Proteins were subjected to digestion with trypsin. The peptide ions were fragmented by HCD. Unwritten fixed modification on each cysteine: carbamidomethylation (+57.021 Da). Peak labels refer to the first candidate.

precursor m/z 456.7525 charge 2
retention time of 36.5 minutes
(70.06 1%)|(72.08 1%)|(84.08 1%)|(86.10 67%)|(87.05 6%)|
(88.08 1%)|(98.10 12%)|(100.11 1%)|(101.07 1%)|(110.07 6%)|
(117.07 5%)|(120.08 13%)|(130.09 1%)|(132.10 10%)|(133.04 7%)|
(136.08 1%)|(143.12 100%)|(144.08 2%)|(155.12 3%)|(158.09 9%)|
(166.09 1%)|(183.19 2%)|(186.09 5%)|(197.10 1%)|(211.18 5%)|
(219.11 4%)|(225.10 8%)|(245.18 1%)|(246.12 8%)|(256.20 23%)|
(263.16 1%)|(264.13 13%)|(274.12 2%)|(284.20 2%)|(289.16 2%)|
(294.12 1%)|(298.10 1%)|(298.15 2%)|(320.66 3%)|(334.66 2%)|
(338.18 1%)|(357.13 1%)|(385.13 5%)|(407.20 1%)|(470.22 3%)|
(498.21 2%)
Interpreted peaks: none
Candidate: no reliable match
Precursor neutral mass: 911.490 Da